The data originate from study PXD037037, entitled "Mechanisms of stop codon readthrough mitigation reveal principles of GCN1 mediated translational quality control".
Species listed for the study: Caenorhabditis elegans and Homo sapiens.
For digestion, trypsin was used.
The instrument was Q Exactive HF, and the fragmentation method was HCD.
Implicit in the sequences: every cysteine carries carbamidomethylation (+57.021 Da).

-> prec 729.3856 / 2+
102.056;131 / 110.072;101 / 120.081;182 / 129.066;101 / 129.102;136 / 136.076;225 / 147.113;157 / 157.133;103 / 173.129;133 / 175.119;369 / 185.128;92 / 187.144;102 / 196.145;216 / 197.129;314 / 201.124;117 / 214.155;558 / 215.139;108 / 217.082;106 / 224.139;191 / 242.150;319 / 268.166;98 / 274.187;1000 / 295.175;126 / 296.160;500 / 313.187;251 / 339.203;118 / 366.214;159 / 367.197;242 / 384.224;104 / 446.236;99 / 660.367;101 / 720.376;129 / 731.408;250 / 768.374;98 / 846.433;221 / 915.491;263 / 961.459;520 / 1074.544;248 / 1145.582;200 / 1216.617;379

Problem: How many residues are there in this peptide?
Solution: It has 14 residues.

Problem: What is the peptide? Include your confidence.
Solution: QLAAIDDATIGDVR (0.99)

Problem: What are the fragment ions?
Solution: 175.119: y1, 274.187: y2, 446.236: y4, 660.367: y6, 731.408: y7, 846.433: y8, 961.459: y9, 1074.544: y10, 1145.582: y11, 1216.617: y12, 242.150: b2, 313.187: b3, 384.224: b4, 224.139: b2-18, 295.175: b3-18, 296.160: b3-17, 366.214: b4-18, 367.197: b4-17, 214.155: a2, 720.376: p-18^2, 157.133: internal-LA-28, 185.128: internal-LA, 187.144: internal-TI-28, 197.129: internal-TI-18, 215.139: internal-TI

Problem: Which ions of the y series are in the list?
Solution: y1, y2, y4, y6, y7, y8, y9, y10, y11 and y12.

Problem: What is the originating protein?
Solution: Alanine--glyoxylate aminotransferase 2, mitochondrial (CELE_T09B4.8, O02158, Caenorhabditis elegans), residues 356 to 369.